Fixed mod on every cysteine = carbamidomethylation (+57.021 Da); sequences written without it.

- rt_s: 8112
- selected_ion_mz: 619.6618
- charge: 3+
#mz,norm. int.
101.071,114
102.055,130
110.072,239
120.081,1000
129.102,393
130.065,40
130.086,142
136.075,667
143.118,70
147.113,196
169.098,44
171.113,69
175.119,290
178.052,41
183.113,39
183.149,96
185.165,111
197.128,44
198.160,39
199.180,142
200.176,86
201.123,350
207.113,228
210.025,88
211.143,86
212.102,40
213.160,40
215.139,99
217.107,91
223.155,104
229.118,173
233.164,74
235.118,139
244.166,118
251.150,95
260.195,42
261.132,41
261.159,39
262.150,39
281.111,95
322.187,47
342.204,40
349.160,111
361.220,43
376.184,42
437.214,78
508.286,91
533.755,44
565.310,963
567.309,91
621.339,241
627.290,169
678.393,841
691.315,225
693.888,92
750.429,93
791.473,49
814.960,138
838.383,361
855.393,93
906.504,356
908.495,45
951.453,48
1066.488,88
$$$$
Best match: NPHPSSAFLN[Deamidated]LIGFVSR
Confidence in the match: 99%
Formula: C85H129N23O24 | Share of listed intensity explained: 56% | Organism: Homo sapiens | Order taken from the database: N1-P2, P4-A7
Peak annotations: 110.072 -> imm(H); 120.081 -> imm(F); 143.118 -> internal IG-28; 171.113 -> internal IG; 175.119 -> y1; 201.123 -> internal LN[Deamidated]-28; 212.102 -> b2; 229.118 -> internal LN[Deamidated]; 233.164 -> internal FL-28; 235.118 -> internal PH; 261.159 -> internal FL; 262.150 -> y2; 342.204 -> internal LN[Deamidated]L; 349.160 -> b3; 361.220 -> y3; 376.184 -> internal FLN[Deamidated]; 508.286 -> y4; 533.755 -> b10^2; 565.310 -> y5; 678.393 -> y6; 691.315 -> b7; 791.473 -> y7; 838.383 -> b8; 906.504 -> y8; 951.453 -> b9; 1066.488 -> b10

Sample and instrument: The sample analysed here came from Homo sapiens. Conditions of this sample: strain: primary erythroid progenitor (CFU-E) cells; material: whole cell lysate; clinical group: healthy donor; treatment: unstimulated, growth factor deprived; method: label-free LC-MS/MS, Q Exactive. Digestion: trypsin. Fragment ions were generated by HCD.